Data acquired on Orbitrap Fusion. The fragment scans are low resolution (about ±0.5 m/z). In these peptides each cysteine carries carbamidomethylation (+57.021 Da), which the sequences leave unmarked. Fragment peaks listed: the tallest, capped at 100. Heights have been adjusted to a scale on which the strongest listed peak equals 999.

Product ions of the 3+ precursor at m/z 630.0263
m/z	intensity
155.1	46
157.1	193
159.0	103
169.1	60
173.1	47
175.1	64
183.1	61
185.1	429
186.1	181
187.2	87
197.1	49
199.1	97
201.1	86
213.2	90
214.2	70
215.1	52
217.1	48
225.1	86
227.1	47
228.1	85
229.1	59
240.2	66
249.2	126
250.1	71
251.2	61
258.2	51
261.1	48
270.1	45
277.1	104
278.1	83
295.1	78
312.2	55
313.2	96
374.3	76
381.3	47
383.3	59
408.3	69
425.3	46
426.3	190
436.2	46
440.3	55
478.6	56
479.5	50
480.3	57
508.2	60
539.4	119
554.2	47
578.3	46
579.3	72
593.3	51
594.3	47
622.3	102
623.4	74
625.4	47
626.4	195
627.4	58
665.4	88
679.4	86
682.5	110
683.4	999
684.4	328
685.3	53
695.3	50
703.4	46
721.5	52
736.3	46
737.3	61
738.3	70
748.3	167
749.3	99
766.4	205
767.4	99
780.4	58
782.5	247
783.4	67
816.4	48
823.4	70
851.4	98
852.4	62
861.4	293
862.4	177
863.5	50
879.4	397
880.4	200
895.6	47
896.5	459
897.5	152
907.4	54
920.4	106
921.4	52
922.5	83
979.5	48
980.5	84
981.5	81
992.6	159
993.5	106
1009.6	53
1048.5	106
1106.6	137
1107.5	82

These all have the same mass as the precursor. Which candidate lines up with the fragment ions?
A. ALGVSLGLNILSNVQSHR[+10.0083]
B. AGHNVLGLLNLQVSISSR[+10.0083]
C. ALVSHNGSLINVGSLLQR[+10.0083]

Answer: C
Count of matched b and y ions: 2 for A, 7 for B and 24 for C.

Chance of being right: 99%
Peak labels: 683.4: y6, 896.5: y8, 185.1: y1 or b2, 879.4: b9, 684.4: y6 iso1, 861.4: b9-H2O, 782.5: y7, 766.4: b8, 880.4: b9 iso1, 626.4: y5, 157.1: y2++ or a2, 426.3: y3, 862.4: b9-H2O iso1, 748.3: b8-H2O, 992.6: b10, 897.5: y8 iso1, 1106.6: b11, 539.4: y4, 993.5: b10 iso1, 622.3: b6, 767.4: b8 iso1, 313.2: y2, 665.4: y6-H2O, 679.4: b7, 1107.5: b11 iso1, 295.1: y2-H2O, 408.3: y3-H2O, 783.4: y7 iso1, 508.2: b5, 627.4: y5 iso1, 440.3: b9++, 1009.6: y9